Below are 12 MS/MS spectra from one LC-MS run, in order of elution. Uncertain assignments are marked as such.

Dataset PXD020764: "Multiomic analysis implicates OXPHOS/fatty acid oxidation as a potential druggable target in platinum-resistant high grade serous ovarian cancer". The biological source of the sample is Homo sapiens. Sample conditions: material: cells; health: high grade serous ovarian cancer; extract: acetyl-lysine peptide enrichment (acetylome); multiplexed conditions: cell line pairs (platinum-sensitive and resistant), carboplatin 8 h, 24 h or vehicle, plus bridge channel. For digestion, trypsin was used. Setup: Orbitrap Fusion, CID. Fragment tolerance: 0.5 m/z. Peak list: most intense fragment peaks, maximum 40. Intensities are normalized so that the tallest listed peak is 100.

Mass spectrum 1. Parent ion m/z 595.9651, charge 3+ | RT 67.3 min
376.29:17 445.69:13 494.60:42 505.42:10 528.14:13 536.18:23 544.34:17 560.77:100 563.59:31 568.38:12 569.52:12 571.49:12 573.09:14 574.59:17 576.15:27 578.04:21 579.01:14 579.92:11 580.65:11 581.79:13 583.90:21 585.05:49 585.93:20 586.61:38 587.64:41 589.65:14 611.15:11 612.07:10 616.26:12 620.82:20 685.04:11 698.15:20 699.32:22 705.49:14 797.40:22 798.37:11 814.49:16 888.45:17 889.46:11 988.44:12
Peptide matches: unassigned

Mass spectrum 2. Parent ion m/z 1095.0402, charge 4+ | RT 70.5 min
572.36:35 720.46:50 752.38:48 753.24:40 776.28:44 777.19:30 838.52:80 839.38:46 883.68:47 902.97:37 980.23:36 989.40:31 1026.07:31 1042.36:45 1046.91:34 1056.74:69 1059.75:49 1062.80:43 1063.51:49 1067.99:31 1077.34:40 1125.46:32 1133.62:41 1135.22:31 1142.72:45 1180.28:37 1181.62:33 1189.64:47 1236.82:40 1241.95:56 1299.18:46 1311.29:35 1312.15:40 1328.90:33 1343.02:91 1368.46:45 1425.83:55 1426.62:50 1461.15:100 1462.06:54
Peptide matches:
1) (+229.16)-DSENTPVK(+42.01)GGTVADLDEQDEETVTAGGK(+229.16)EDEDPAK(+229.16) at M+1 (confidence 85%)
Peak identities: 1311.29 (y20++) | 1461.15 (y23++) | 776.28 (b5+) | 1142.72 (b8+) | 1125.46 (y17++ or b8-NH3+)

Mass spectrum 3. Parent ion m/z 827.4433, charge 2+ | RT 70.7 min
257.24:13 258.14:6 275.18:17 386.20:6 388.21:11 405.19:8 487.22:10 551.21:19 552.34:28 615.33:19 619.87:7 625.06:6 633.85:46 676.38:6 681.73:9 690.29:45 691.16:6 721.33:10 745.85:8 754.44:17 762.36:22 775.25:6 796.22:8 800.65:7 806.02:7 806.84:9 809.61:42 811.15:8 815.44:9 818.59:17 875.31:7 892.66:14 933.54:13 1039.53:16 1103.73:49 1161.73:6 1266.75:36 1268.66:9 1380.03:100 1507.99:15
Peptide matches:
1) (+229.16)-GVTQFGNK(+42.01)YIQQ (confidence 99%)
Peak identities: 275.18 (y2+) | 388.21 (y3+) | 551.21 (y4+) | 721.33 (y5+) | 892.66 (y7+) | 1039.53 (y8+) | 1268.66 (y10+) | 386.20 (b2+) | 487.22 (b3+) | 615.33 (b4+) | 762.36 (b5+) | 933.54 (b7+) | 1103.73 (b8+) | 552.34 (b8++) | 1266.75 (b9+) | 633.85 (b9++) | 1380.03 (b10+) | 690.29 (b10++) | 1507.99 (b11+) | 754.44 (b11++) | 257.24 (y2-H2O+) | 875.31 (y7-NH3+) | 818.59 (precursor-H2O++)

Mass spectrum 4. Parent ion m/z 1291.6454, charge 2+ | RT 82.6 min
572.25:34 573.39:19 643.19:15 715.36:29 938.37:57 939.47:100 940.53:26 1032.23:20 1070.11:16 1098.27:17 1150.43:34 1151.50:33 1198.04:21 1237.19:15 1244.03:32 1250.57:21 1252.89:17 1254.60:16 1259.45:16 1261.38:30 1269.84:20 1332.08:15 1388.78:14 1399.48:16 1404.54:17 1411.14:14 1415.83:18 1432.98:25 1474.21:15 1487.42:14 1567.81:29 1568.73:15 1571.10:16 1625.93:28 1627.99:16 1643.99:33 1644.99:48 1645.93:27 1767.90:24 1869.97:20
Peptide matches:
1) (+229.16)-IGGDAATTVNNSTPDFGFGGQK(+42.01)R at M+1 (confidence 30%)
2) (+229.16)-IGGDAATTVNN(+0.98)STPDFGFGGQK(+42.01)R (confidence 10%)
3) (+229.16)-IGGDAATTVN(+0.98)NSTPDFGFGGQK(+42.01)R (confidence 10%)
4) (+229.16)-IGGDAATTVNNSTPDFGFGGQ(+0.98)K(+42.01)R (confidence 10%)
Peak identities, assuming the first: 938.37 (y8+) | 1150.43 (y10+) | 572.25 (b4+) | 643.19 (b5+) | 1643.99 (b15+) | 1625.93 (b15-H2O+)

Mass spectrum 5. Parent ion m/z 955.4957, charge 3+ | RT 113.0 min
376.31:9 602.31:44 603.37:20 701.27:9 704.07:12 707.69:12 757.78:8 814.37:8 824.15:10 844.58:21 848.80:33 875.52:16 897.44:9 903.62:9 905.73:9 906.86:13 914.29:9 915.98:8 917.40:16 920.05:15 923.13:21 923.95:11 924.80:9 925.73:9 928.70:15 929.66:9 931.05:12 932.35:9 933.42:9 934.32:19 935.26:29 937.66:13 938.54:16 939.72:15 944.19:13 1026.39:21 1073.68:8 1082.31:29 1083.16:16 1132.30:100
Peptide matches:
1) (+229.16)-GGK(+42.01)FHMVDGNVSGEFTDLVPEK(+229.16) at M+1 (confidence 80%)
2) (+229.16)-GGK(+42.01)FHMVDGN(+0.98)VSGEFTDLVPEK(+229.16) (confidence 10%)
Peak identities, assuming the first: 376.31 (y1+) | 602.31 (y3+) | 701.27 (y4+) | 814.37 (y5+) | 707.69 (b11++) | 917.40 (b15++) | 1082.31 (b18++) | 603.37 (y3+ iso1)

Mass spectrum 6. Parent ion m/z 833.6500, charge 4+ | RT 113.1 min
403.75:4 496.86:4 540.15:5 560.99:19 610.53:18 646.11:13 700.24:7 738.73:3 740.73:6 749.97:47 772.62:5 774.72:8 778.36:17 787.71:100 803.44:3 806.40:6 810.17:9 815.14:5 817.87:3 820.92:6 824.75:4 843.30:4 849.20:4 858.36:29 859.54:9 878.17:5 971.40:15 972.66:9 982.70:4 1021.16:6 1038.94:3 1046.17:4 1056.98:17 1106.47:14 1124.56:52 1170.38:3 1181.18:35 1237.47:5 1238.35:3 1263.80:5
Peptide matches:
1) (+229.16)-GHEGPVWQVAWAHPMYGN(+0.98)ILASC(+57.02)SYDR (confidence 60%)
2) (+229.16)-GHEGPVWQ(+0.98)VAWAHPMYGNILASC(+57.02)SYDR (confidence 5%)
3) (+229.16)-GHEGPVWQVAWAHPMYGNILASC(+57.02)SYDR at M+1 (confidence 5%)
Peak identities, assuming the first: 540.15 (y4+) | 700.24 (y5+) | 858.36 (y7+) | 971.40 (y8+) | 1056.98 (y18++) | 1106.47 (y19++) | 1170.38 (y20++) | 1263.80 (y21++) | 806.40 (b6+) | 403.75 (b6++) | 496.86 (b7++) | 560.99 (b8++) | 610.53 (b9++) | 646.11 (b10++) | 1124.56 (b18++) | 749.97 (b18+++) | 1181.18 (b19++) | 787.71 (b19+++) | 778.36 (a6+) | 774.72 (b12++ or y20-H2O+++) | 859.54 (y7+ iso1)

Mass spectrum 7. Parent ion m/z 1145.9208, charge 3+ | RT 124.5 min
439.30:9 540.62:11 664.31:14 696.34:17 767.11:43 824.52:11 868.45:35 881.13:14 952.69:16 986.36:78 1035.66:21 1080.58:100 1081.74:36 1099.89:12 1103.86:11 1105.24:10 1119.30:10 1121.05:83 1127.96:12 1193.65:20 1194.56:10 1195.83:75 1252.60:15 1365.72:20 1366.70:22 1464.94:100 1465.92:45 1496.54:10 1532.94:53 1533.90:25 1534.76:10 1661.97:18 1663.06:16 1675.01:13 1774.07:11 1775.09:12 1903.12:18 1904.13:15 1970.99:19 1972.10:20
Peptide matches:
1) (+229.16)-M(+15.99)EEIVEGC(+57.02)TGALHILARDPMNRMEIFR at M+2 (confidence 40%)
2) (+229.16)-M(+15.99)EEIVEGC(+57.02)TGALHILARDPMN(+0.98)RMEIFR at M+1 (confidence 15%)
Peak identities, assuming the first: 1121.05 (b18++ or y19++) | 1193.65 (y9+ or b8+) | 1464.94 (y11+ or y25++)

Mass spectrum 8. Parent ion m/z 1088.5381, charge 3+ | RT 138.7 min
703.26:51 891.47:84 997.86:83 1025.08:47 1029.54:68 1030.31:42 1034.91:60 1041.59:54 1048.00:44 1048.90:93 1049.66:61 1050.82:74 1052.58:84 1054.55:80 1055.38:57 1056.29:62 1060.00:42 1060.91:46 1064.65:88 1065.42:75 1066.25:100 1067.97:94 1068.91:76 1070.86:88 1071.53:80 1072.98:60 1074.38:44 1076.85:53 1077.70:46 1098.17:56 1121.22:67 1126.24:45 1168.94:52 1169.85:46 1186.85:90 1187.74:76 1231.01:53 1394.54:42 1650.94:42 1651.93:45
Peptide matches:
1) (+229.16)-EEILENWNM(+15.99)FVGSQATNYGEDLTK(+229.16) at M+1 (confidence 50%)
Peak identities: 891.47 (y6+) | 1054.55 (y7+) | 1060.91 (y17++) | 1650.94 (b11+) | 997.86 (b15++) | 1048.00 (b16++) | 1186.85 (b18++) | 1055.38 (y7+ iso1) | 1651.93 (b11+ iso1)

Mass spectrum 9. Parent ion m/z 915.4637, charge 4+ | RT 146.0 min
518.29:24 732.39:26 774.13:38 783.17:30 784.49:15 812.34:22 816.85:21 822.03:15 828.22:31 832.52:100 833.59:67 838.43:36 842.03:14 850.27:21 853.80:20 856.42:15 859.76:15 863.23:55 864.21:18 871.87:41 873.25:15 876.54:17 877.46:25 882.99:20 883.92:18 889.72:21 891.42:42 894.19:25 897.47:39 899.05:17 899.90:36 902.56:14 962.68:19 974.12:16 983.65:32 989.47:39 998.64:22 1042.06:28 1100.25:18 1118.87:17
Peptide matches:
1) (+229.16)-YWSQQIEESTTVVTTQSAEVGAAETTLTELR at M+1 (confidence 45%)
2) (+229.16)-YWSQ(+0.98)QIEESTTVVTTQSAEVGAAETTLTELR (confidence 5%)
3) (+229.16)-YWSQQ(+0.98)IEESTTVVTTQSAEVGAAETTLTELR (confidence 5%)
Peak identities, assuming the first: 518.29 (y4+) | 732.39 (y6+) | 962.68 (y8+) | 838.43 (y16++) | 989.47 (y19++)

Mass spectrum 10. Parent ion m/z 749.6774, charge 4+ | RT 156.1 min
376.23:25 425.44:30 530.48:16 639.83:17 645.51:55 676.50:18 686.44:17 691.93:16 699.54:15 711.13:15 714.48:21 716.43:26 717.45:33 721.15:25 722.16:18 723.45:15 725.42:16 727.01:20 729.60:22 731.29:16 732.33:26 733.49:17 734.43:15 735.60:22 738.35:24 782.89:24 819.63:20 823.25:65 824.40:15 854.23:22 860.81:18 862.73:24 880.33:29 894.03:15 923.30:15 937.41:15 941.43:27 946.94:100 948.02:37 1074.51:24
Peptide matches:
1) (+229.16)-SVLFVC(+57.02)LGNIC(+57.02)RSPIAEAVFRK(+229.16) at M+1 (confidence 30%)
Peak identities: 376.23 (y1+) | 425.44 (y5++) | 860.81 (y20+++) | 676.50 (b4+) | 823.25 (y19+++ or y12-H2O++)

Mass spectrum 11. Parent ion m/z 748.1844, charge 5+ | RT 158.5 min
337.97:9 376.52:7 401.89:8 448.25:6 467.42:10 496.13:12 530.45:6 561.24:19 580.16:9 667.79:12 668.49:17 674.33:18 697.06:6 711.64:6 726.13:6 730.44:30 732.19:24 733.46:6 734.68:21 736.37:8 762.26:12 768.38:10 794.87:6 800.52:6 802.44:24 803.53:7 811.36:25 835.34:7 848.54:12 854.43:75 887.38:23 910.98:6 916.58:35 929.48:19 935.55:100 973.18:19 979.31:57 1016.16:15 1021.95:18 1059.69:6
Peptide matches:
1) (+229.16)-M(+15.99)ALIQMGSVEEAVQALIDLHNHDLGENHHLR at M+1 (confidence 70%)
2) (+229.16)-M(+15.99)ALIQMGSVEEAVQALIDLHN(+0.98)HDLGENHHLR (confidence 10%)
3) (+229.16)-M(+15.99)ALIQMGSVEEAVQALIDLHNHDLGEN(+0.98)HHLR (confidence 5%)
Peak identities, assuming the first: 711.64 (y18+++) | 768.38 (y20+++) | 811.36 (y21+++) | 887.38 (y23+++) | 935.55 (y25+++) | 979.31 (y26+++) | 448.25 (b2+) | 561.24 (b3+) | 674.33 (b4+) | 802.44 (b5+) | 401.89 (b5++) | 467.42 (b6++) | 916.58 (y24+++ or b6-NH3+) | 803.53 (b5+ iso1)

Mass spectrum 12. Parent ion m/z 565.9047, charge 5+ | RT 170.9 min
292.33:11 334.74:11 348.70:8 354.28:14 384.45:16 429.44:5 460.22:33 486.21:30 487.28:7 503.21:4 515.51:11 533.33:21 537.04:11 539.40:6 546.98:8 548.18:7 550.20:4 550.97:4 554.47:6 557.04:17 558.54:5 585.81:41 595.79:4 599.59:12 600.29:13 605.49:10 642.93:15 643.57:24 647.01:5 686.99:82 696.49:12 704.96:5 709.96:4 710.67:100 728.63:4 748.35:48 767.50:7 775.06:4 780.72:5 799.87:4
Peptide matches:
1) (+229.16)-AQGPLAMLQHFDTIYSILHHFR at M+1 (confidence 90%)
Peak identities: 537.04 (y8++) | 775.06 (y12++) | 605.49 (y14+++) | 686.99 (y16+++) | 710.67 (y17+++) | 748.35 (y18+++) | 429.44 (b2+) | 486.21 (b3+) | 292.33 (b4++) | 696.49 (b5+) | 767.50 (b6+) | 384.45 (b6++) | 487.28 (b3+ iso1)